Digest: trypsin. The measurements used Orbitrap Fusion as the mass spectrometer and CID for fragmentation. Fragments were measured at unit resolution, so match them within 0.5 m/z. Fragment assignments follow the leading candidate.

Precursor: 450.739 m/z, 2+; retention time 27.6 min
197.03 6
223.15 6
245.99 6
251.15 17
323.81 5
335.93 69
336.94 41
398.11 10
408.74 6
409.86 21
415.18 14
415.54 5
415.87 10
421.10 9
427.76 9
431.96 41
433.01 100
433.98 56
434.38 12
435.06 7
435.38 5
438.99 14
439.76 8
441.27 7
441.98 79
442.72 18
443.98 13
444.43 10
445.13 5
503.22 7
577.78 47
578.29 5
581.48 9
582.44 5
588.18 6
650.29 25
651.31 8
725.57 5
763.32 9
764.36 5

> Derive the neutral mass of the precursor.
Applying (m/z − 1.00728) × 2 yields 899.463 Da.

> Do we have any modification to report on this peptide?
No modification to report.

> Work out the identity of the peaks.
245.99 (y(2) +AR); 503.22 (y(4) +QE); 650.29 (y(5) +F); 763.32 (y(6) +L); 251.15 (b(2) +HL); 398.11 (b(3) +F); 223.15 (a(2)); 441.98 (prec-18^2); 651.31 (y(5)+i); 764.36 (y(6)+i)

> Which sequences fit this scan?
HLFQEAR
Match confidence: near certain, 98%